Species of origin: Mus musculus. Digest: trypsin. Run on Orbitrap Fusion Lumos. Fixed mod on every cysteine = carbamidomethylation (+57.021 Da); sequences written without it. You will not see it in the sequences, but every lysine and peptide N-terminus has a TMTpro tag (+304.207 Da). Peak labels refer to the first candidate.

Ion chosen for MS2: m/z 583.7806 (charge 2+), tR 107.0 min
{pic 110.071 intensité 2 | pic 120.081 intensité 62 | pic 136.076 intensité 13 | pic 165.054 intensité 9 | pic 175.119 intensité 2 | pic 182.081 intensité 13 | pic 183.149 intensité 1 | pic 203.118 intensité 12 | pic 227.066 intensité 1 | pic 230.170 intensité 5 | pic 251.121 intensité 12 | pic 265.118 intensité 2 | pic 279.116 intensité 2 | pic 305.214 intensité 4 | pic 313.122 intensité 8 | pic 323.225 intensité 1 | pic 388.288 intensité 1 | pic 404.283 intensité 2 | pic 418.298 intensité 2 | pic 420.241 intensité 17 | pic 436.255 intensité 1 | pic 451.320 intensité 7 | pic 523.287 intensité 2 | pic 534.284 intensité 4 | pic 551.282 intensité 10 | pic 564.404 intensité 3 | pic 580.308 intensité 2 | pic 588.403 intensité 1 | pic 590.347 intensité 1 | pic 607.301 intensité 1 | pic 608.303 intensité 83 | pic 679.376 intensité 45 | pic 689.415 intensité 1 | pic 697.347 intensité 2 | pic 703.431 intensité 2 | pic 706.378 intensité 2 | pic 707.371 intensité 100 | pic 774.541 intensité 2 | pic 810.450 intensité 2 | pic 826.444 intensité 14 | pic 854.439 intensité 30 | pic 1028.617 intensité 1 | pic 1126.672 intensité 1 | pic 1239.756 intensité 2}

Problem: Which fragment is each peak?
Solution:
182.081 → y1
313.122 → y2
420.241 → b1
551.282 → b2
608.303 → b3
707.371 → b4
854.439 → b5
523.287 → a2
580.308 → a3
679.376 → a4
826.444 → a5
251.121 → internal-FM-28
279.116 → internal-FM
120.081 → imm(F)
136.076 → imm(Y)
305.214 → whole tag

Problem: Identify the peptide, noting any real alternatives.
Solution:
1. DMGVFMY [firm, 99%]